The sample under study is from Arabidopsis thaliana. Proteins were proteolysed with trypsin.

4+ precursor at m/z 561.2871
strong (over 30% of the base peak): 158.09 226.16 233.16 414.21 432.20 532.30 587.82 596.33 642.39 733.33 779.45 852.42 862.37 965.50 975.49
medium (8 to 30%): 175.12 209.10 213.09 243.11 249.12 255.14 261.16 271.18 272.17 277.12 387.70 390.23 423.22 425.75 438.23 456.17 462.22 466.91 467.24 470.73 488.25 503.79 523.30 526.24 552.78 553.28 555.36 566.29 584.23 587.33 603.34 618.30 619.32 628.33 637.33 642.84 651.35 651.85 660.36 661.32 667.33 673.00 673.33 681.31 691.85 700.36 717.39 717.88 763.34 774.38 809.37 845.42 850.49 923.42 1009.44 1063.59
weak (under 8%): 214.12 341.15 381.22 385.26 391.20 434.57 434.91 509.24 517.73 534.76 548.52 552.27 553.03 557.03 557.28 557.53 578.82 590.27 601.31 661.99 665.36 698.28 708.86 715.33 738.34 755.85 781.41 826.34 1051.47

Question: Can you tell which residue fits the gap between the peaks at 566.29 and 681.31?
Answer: The interval measures 115.02 and matches aspartate (D), residue mass 115.03.

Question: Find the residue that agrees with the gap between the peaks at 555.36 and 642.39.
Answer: Taking the difference yields 87.03, in agreement with serine (S), residue mass 87.03.

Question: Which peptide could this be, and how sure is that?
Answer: PKPDQDGANQQGGVAHSGLLPR (confidence 99%)

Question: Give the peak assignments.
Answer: 175.12 [y1], 272.17 [y2], 385.26 [y3], 555.36 [y5], 642.39 [y6], 779.45 [y7], 390.23 [y7²⁺], 850.49 [y8], 425.75 [y8²⁺], 503.79 [y10²⁺], 1063.59 [y11], 532.30 [y11²⁺], 596.33 [y12²⁺], 660.36 [y13²⁺], 717.39 [y14²⁺], 781.41 [y16²⁺], 673.00 [y20³⁺], 226.16 [b2], 438.23 [b4], 566.29 [b5], 681.31 [b6], 738.34 [b7], 809.37 [b8], 923.42 [b9], 462.22 [b9²⁺], 1051.47 [b10], 526.24 [b10²⁺], 590.27 [b11²⁺], 158.09 [y1-NH3], 255.14 [y2-NH3], 381.22 [y7-H2O²⁺], 523.30 [y11-H2O²⁺], 587.33 [y12-H2O²⁺], 587.82 [y12-NH3²⁺], 651.35 [y13-H2O²⁺], 651.85 [y13-NH3²⁺], 708.86 [y14-NH3²⁺], 517.73 [b10-NH3²⁺], 557.03 [p-NH3⁴⁺], 209.10 [int. AH], 213.09 [int. PD], 214.12 [int. GGV], 243.11 [int. NQ], 456.17 [int. PDQD], 584.23 [int. PDQDGA], 557.28 [p-NH3⁴⁺ iso1], 557.53 [p-NH3⁴⁺ iso2], 673.33 [y20³⁺ iso1], 717.88 [y14²⁺ iso1]

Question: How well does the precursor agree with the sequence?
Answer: We calculate m/z 561.2885, so the error is -2.6 ppm.

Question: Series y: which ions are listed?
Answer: y1, y2, y3, y5, y6, y7, y8, y10, y11, y12, y13, y14, y16 and y20.

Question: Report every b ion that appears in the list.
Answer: b2, b4, b5, b6, b7, b8, b9, b10 and b11.